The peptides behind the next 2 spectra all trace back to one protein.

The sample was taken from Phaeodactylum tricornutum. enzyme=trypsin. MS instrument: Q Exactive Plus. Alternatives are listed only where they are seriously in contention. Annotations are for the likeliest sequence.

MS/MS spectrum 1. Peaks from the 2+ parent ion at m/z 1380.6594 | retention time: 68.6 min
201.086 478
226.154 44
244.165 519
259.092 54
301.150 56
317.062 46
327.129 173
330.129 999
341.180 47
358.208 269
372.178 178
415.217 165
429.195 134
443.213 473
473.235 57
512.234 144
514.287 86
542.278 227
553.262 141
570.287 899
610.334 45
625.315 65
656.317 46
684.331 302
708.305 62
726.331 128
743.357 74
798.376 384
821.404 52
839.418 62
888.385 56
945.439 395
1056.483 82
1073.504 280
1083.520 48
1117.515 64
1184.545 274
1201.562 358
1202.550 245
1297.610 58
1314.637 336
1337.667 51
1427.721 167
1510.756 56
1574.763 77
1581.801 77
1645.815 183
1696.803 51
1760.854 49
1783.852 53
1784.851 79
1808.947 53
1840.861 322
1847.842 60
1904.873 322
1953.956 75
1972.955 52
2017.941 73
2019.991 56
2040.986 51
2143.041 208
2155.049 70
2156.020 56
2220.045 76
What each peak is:
b2	201.09
y2-H2O	226.15
y2	244.17
int(EE)	259.09
int(VNS)	301.15
int(NPD)	327.13
b3	330.13
y3-NH3	341.18
y3	358.21
int(EEI)	372.18
a4	415.22
b4	443.21
y4	473.24
a5	514.29
b5	542.28
y5-NH3	553.26
y5	570.29
b6	656.32
y6	684.33
b7-NH3	726.33
b7	743.36
y7	798.38
b8-NH3	839.42
y8	945.44
y9-NH3	1056.48
y9	1073.50
y10-NH3	1184.55
y10	1201.56
y11-NH3	1297.61
y11	1314.64
y12	1427.72
y13-CH4SO	1510.76
y13	1574.76
y14-CH4SO	1581.80
y14	1645.82
y16-CH4SO	1783.85
y16-CH4SO M+1	1784.85
y16	1847.84
y17	1904.87
y18-CH4SO	1953.96
y18	2017.94
y19-CH4SO	2040.99
y20-CH4SO	2155.05
Peptide: AEEIVNSLGSDAM[Oxidation]LLQQFNNPDNPK 99%

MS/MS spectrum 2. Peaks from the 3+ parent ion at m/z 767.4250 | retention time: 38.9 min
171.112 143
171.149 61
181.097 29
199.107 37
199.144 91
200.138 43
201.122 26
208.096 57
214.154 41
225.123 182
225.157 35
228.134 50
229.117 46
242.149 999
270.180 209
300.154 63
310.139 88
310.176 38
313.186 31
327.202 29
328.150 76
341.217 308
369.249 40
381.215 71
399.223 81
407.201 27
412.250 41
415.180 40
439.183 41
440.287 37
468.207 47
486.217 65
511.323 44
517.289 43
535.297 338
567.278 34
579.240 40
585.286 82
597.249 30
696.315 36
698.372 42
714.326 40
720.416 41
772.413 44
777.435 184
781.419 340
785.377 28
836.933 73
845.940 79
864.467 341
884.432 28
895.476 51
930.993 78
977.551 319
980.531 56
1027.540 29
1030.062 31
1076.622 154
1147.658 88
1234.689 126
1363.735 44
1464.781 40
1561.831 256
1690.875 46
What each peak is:
int(VA)	171.11
int(VV-CO)	171.15
int(PT-H2O)	181.10
int(PT)	199.11
int(VV)	199.14
int(QV-CO)	200.14
int(LS)	201.12
a2	214.15
b2-NH3	225.12
int(QV)	228.13
int(VE)	229.12
b2	242.15
int(VVA)	270.18
int(AVE)	300.15
int(EPT-H2O)	310.14
int(QVV)	327.20
int(EPT)	328.15
b3	341.22
int(VVAV)	369.25
int(VAVE)	399.22
int(PTES)	415.18
b4	440.29
int(PTESA)	486.22
b5	511.32
y5	535.30
int(PTESAV)	585.29
y7	720.42
y16-H2O++	772.41
y8	777.44
y16++	781.42
y17-H2O++	836.93
y17++	845.94
y9	864.47
y18++	895.48
y19++	930.99
y10	977.55
y20++	980.53
y21++	1030.06
y11	1076.62
y12	1147.66
y13	1234.69
y14	1363.74
y15	1464.78
y16	1561.83
y17	1690.88
Peptide: LQVVAVEPTESAVLSGGKPGPHK 99%

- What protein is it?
  Cysteine synthase (CysK, B7S487).

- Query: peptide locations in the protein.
  AEEIVNSLGSDAMLLQQFNNPDNPK (142-166), LQVVAVEPTESAVLSGGKPGPHK (211-233).

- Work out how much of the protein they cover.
  48 of 336 residues (14%).